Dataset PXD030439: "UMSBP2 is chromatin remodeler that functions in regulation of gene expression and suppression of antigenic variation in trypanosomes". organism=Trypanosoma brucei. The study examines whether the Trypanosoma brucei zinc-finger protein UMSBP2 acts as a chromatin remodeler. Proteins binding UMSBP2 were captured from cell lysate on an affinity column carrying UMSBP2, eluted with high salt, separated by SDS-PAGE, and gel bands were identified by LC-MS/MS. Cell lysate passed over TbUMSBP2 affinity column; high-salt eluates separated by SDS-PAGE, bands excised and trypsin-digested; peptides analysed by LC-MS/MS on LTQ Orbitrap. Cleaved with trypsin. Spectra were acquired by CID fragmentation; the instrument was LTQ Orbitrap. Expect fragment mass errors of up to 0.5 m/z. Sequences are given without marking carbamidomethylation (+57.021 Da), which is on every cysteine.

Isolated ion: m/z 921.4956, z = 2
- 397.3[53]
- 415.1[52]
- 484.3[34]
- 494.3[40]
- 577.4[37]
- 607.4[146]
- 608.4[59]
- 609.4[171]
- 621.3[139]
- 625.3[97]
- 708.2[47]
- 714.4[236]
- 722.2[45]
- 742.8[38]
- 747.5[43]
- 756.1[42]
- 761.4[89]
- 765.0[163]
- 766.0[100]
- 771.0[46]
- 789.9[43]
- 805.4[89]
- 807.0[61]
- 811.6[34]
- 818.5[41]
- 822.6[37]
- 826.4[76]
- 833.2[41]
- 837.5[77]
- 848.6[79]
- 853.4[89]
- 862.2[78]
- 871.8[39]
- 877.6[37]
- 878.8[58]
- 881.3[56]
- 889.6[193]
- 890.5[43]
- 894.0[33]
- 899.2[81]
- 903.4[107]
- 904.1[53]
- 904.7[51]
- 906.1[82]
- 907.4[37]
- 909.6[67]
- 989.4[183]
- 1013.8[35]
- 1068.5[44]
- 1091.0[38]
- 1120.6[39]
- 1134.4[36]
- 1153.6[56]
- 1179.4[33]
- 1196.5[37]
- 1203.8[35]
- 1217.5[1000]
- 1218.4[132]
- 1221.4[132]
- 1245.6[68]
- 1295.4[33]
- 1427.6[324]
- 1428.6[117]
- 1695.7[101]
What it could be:
- LTVTPIPMPALSPTM[Oxidation]EK: very strong, 99%
Modifications: oxidation on M15 | Calculated monoisotopic mass: 1840.9678 Da | Precursor error: +4.8 ppm | Intensity explained: 57% | Cleavage: one end was not made by the enzyme | Order taken from the database: L1-V3, P5-I6, P9-L11, P13-E16
Assignments:
- 397.3[53] = b4-H2O
- 415.1[52] = b4
- 484.3[34] = a5
- 494.3[40] = b5-H2O
- 577.4[37] = n/a
- 607.4[146] = b6-H2O
- 608.4[59] = b6-H2O 13C
- 609.4[171] = y11++
- 621.3[139] = y5
- 625.3[97] = b6
- 708.2[47] = y6
- 714.4[236] = y13++
- 722.2[45] = n/a
- 742.8[38] = n/a
- 747.5[43] = n/a
- 756.1[42] = n/a
- 761.4[89] = n/a
- 765.0[163] = y14++
- 766.0[100] = n/a
- 771.0[46] = n/a
- 789.9[43] = n/a
- 805.4[89] = y15-H2O++
- 807.0[61] = n/a
- 811.6[34] = n/a
- 818.5[41] = n/a
- 822.6[37] = n/a
- 826.4[76] = n/a
- 833.2[41] = n/a
- 837.5[77] = n/a
- 848.6[79] = n/a
- 853.4[89] = b8
- 862.2[78] = n/a
- 871.8[39] = n/a
- 877.6[37] = n/a
- 878.8[58] = n/a
- 881.3[56] = n/a
- 889.6[193] = n/a
- 890.5[43] = n/a
- 894.0[33] = n/a
- 899.2[81] = n/a
- 903.4[107] = n/a
- 904.1[53] = n/a
- 904.7[51] = n/a
- 906.1[82] = n/a
- 907.4[37] = n/a
- 909.6[67] = n/a
- 989.4[183] = y9
- 1013.8[35] = n/a
- 1068.5[44] = n/a
- 1091.0[38] = n/a
- 1120.6[39] = y10
- 1134.4[36] = n/a
- 1153.6[56] = n/a
- 1179.4[33] = n/a
- 1196.5[37] = n/a
- 1203.8[35] = n/a
- 1217.5[1000] = y11
- 1218.4[132] = y11 13C
- 1221.4[132] = n/a
- 1245.6[68] = n/a
- 1295.4[33] = n/a
- 1427.6[324] = y13
- 1428.6[117] = y13 13C
- 1695.7[101] = b16